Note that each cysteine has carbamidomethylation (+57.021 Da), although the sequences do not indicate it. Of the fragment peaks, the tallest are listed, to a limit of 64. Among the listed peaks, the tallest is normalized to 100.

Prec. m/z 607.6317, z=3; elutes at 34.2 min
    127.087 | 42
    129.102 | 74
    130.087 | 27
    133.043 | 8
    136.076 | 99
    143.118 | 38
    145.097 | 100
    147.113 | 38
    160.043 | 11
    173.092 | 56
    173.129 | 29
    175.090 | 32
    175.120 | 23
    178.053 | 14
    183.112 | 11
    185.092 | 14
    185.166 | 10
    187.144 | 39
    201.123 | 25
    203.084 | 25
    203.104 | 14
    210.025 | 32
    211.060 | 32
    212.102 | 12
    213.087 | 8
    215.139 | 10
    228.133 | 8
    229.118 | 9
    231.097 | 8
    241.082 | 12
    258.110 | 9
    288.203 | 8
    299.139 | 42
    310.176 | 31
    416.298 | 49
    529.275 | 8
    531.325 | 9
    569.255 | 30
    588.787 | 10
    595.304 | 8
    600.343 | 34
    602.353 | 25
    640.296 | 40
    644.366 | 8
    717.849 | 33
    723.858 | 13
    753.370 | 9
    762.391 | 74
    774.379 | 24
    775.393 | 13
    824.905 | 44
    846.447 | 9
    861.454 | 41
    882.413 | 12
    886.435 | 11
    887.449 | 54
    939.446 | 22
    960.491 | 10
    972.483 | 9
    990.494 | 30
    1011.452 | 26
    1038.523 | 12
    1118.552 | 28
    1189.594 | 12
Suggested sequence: TATTEQAQEVCGEIRK
How sure: very strong, 99%
Modifications: only the fixed ones
Theoretical neutral mass: 1819.8734 Da
Backbone bonds with an ion: 11 of 15
Measured neutral mass: 1819.873 Da
Residues the ladder does not order: T1-A2, E5-Q6, G12-E13, I14-R15
Marked peaks: 147.113 (y1), 416.298 (y3), 602.353 (y5), 762.391 (y6), 861.454 (y7), 990.494 (y8), 1118.552 (y9), 1189.594 (y10), 595.304 (y10++), 723.858 (y12++), 774.379 (y13++), 824.905 (y14++), 173.092 (b2), 129.102 (y1-H2O), 130.087 (y1-NH3), 972.483 (y8-H2O), 145.097 (a2), 133.043 (C(cam) immonium)

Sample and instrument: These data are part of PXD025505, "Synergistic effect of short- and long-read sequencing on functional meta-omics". Sample conditions: organism: human gut metagenome; material: feces; clinical group: healthy; extract: protein fraction from sequential DNA/RNA/protein extraction, in-gel tryptic digest. Digestion of the proteins employed trypsin. Tandem mass spectra were obtained on Q Exactive HF.